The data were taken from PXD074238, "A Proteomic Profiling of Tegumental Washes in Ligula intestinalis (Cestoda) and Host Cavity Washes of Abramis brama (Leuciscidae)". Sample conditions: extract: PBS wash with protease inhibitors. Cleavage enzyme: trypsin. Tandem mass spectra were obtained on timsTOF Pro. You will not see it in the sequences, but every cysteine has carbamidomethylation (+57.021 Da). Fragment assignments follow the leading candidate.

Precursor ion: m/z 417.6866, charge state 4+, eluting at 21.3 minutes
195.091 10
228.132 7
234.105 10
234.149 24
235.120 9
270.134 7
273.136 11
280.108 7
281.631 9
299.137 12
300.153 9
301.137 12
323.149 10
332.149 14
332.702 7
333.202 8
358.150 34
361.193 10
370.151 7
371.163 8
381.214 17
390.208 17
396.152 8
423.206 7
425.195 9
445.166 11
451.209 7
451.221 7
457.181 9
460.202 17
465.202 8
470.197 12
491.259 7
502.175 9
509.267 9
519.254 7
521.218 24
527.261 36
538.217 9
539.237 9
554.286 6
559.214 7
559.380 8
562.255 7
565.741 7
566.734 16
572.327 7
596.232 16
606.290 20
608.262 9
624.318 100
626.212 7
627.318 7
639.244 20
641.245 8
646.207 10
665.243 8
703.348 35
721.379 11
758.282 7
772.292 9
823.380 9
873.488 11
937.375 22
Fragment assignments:
234.149: y2
381.214: y3
509.267: y4
703.348: y6
235.120: y6^3
195.091: b2
358.150: b3
521.218: b4
491.259: y4-18
823.380: y7-17
565.741: y9-17^2
332.149: int. HGH
445.166: int. CFH
460.202: int. HGHQ
Assignment: GHYYCFHGHQFSK
Assignment confidence: near certain
PTMs: only the fixed ones | Molecular formula: C77H98N22O19S | Theoretical neutral mass: 1666.7099 Da | Error: +4.4 ppm | Cleavages seen: 7 of 12 | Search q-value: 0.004 | Peptide ends: one end was not made by the enzyme | Order not shown by the fragments: G1-H2, C5-H7, G8-H9, S12-K13